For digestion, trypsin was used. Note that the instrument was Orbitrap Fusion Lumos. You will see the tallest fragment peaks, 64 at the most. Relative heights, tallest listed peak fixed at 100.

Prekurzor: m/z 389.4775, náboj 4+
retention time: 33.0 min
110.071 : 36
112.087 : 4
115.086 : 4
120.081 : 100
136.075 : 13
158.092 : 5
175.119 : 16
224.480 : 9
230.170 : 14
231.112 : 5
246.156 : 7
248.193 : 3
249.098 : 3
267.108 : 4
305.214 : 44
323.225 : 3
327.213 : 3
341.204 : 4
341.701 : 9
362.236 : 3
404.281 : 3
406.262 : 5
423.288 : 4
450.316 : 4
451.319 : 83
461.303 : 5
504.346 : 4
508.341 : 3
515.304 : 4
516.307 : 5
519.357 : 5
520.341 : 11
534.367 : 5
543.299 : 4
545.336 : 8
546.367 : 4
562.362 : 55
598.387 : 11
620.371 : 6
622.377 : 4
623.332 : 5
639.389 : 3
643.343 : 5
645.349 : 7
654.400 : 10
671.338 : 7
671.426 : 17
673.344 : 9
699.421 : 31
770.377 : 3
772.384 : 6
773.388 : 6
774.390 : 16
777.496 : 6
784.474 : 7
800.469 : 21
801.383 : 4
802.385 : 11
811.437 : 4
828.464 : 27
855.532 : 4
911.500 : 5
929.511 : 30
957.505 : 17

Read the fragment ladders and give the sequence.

The precursor appears at m/z 389.4775 with charge 4+; its neutral mass is 1553.881 Da.

b-ion series, N-terminus onward, starting at 1.007 (a proton):
b1 406.262: +405.255 = T with the terminal +304.21
b2 562.362: +156.100 = R
b3 699.421: +137.059 = H
b4 828.464: +129.043 = E
b5 957.505: +129.041 = E
The gap from the last b ion to the whole peptide (MH+, less water) is 579.37, which corresponds to a gap consistent with F + K(+304.21)

Result: [TMTpro]-TRHEE<gap 579.37>, incomplete where a mass is shown.

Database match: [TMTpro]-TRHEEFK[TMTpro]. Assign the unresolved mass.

The gap of 579.37 is FK[TMTpro], calculated 579.371.
Total: 1553.881 Da calculated, 1553.881 Da from the precursor.

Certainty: confident
Identified fragments:
120.08 → F immonium
451.32 → y1
562.36 → b2
305.21 → whole tag
110.07 → H immonium
699.42 → b3
929.51 → a5
828.46 → b4
800.47 → a4
671.43 → a3
957.51 → b5
598.39 → y2
341.70 → b3-17^2
545.34 → b2-17
406.26 → b1
534.37 → a2
811.44 → b4-17
267.11 → int(HE)
112.09 → R-17 immonium
249.10 → int(HE-18)